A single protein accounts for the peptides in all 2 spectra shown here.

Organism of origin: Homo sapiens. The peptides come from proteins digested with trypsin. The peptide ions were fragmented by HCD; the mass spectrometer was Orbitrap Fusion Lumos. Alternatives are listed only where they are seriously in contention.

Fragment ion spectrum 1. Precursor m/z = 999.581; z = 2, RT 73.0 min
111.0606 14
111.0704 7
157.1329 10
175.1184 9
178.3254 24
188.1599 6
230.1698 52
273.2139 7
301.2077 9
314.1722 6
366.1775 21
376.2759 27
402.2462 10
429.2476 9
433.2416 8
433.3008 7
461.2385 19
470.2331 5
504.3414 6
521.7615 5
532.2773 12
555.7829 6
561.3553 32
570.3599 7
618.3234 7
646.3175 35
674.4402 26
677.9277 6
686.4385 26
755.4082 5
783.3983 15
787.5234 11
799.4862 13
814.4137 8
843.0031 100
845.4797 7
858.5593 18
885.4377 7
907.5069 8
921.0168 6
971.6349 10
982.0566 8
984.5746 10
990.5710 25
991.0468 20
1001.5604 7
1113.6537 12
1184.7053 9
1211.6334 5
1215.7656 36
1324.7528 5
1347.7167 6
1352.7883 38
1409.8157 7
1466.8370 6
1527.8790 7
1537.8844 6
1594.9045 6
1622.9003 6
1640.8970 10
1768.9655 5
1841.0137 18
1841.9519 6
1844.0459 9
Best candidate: ALESPERPFLAILGGAK[TMT6plex] (99%)
Peak labels:
111.0606 14 ?
111.0704 7 ?
157.1329 10 a2
175.1184 9 ?
178.3254 24 ?
188.1599 6 ?
230.1698 52 intact tag
273.2139 7 ?
301.2077 9 ?
314.1722 6 b3
366.1775 21 ?
376.2759 27 y1
402.2462 10 ?
429.2476 9 int(PFLA)
433.2416 8 ?
433.3008 7 ?
461.2385 19 ?
470.2331 5 int(SPER)
504.3414 6 y3
521.7615 5 ?
532.2773 12 ?
555.7829 6 ?
561.3553 32 y4
570.3599 7 ?
618.3234 7 ?
646.3175 35 ?
674.4402 26 y5
677.9277 6 y11-NH3 2+
686.4385 26 y11 2+
755.4082 5 a7
783.3983 15 b7
787.5234 11 y6
799.4862 13 y13 2+
814.4137 8 ?
843.0031 100 y14 2+
845.4797 7 ?
858.5593 18 y7
885.4377 7 ?
907.5069 8 ?
921.0168 6 ?
971.6349 10 y8
982.0566 8 ?
984.5746 10 ?
990.5710 25 p-H2O 2+
991.0468 20 ?
1001.5604 7 ?
1113.6537 12 ?
1184.7053 9 ?
1211.6334 5 b11
1215.7656 36 y10
1324.7528 5 ?
1347.7167 6 ?
1352.7883 38 ?
1409.8157 7 ?
1466.8370 6 ?
1527.8790 7 ?
1537.8844 6 ?
1594.9045 6 a16
1622.9003 6 b16
1640.8970 10 ?
1768.9655 5 ?
1841.0137 18 ?
1841.9519 6 ?
1844.0459 9 ?

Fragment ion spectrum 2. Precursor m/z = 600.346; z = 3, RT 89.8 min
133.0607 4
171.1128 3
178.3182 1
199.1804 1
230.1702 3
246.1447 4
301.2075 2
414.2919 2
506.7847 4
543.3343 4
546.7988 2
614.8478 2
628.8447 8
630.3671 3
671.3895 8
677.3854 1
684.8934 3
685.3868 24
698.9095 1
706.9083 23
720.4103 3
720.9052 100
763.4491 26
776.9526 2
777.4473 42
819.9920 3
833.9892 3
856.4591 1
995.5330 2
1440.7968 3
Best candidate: [TMT6plex]-ALESPERPFLAILGG (99%)
Peak labels:
133.0607 4 y2
171.1128 3 int(LG)
178.3182 1 ?
199.1804 1 ?
230.1702 3 intact tag
246.1447 4 y3
301.2075 2 b1
414.2919 2 b2
506.7847 4 b7 2+
543.3343 4 b3
546.7988 2 b8-NH3 2+
614.8478 2 ?
628.8447 8 b9 2+
630.3671 3 b4
671.3895 8 ?
677.3854 1 ?
684.8934 3 ?
685.3868 24 b10 2+
698.9095 1 ?
706.9083 23 ?
720.4103 3 ?
720.9052 100 b11 2+
763.4491 26 ?
776.9526 2 ?
777.4473 42 b12 2+
819.9920 3 ?
833.9892 3 b13 2+
856.4591 1 b6
995.5330 2 b7-NH3
1440.7968 3 b11

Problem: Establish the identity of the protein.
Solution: Phosphoglycerate kinase 1 (PGK1, P00558).

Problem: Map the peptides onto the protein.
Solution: ALESPERPFLAILGG (200-214), ALESPERPFLAILGGAK (200-216).

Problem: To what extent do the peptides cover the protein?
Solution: 17 of the 417 residues, or 4%.